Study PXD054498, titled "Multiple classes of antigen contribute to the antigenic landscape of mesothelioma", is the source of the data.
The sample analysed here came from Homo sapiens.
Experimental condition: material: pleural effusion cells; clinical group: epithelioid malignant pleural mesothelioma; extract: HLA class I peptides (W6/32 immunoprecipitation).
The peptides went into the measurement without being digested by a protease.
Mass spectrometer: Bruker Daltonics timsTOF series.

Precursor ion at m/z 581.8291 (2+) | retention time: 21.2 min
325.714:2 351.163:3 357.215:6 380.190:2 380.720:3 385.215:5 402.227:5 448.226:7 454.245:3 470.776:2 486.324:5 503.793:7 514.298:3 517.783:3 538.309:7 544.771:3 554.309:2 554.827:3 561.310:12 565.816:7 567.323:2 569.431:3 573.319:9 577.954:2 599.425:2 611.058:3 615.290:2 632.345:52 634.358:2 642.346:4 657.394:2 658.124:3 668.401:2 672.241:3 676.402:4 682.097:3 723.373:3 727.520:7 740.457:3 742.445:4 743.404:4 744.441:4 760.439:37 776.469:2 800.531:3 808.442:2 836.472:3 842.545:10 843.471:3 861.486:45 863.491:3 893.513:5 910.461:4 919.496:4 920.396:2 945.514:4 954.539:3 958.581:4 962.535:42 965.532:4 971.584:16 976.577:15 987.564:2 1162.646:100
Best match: SITTKAISRW
Confidence in the match: 99%
Other candidates: none
Modifications: none; Molecular formula: C52H87N15O15; Theoretical neutral mass: 1161.6506 Da; Bonds covered: 7 of 9; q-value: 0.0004; Organism: Homo sapiens; Order not fixed by the main ion series: S8-W10
Assignments: internal ISR (357.215), y6^2 (380.720), internal TTKA (402.227), y3 (448.226), b9-H2O^2 (470.776), y9^2 (538.309), y4 (561.310), prec-NH3^2 (573.319), y5 (632.345), y6-NH3 (743.404), y6 (760.439), y7-H2O (843.471), y7 (861.486), y8-NH3 (945.514), y8 (962.535), prec (1162.646)